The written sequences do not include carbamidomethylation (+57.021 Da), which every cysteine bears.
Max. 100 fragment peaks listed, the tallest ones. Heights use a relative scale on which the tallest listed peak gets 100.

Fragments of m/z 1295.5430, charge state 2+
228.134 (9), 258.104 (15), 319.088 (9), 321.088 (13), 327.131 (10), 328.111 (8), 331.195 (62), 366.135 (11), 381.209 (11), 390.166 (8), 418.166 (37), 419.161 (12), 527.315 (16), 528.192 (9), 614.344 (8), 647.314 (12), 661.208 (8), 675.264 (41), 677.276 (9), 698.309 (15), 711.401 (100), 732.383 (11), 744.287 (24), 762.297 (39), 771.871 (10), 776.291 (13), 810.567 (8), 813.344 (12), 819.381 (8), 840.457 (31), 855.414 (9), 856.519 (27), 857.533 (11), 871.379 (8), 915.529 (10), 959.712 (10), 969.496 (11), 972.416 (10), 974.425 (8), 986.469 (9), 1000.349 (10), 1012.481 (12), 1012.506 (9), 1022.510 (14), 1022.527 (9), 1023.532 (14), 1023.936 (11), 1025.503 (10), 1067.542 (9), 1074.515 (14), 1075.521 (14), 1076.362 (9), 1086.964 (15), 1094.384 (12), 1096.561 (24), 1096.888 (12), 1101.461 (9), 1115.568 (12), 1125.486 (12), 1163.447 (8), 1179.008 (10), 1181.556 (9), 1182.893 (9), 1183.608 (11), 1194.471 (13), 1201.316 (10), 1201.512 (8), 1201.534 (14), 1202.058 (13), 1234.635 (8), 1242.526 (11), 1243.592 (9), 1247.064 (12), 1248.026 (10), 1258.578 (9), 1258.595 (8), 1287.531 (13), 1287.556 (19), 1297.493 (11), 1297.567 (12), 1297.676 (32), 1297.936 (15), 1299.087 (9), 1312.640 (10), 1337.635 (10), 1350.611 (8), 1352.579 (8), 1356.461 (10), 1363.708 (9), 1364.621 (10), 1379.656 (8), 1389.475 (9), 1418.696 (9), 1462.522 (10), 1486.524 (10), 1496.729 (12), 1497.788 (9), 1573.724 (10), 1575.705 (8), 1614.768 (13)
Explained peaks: y3 = 331.20, y5 = 527.32, y6 = 614.34, y7 = 711.40, y8 = 840.46, y11 = 1096.56, y12 = 1183.61, y13 = 1312.64, y15 = 1496.73, y21^2 = 1086.96, b3 = 418.17, b5 = 675.26, b6 = 762.30, b9 = 1094.38, y10-NH3 = 1022.51, b6-H2O = 744.29, b9-H2O = 1076.36, b12-H2O = 1389.48, a3 = 390.17
Proposed peptide: (ac)-M(ox)EVQESGCDPSESGAQEPSPVPSK (confidence 99%)
Formula: C104H164N28O45S2
Theoretical neutral mass: 2589.0847 Da
Error: -5.1 ppm
Matched intensity: 35%
Source protein: Replication factor C subunit 2 (Rfc2, Q9WUK4)
Protein positions: 1-24
Organism: Mus musculus
Observed mass: 2589.071 Da

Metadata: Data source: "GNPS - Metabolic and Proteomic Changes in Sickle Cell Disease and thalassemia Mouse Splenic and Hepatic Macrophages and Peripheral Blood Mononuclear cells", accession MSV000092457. Sample from Mus musculus. Sample conditions: material: spleen macrophages; health: beta-thalassemia; genotype: Hbbth3/+ (heterozygous beta1/beta2 globin deletion). The sample was digested using trypsin. Acquisition instrument: timsTOF Pro 2.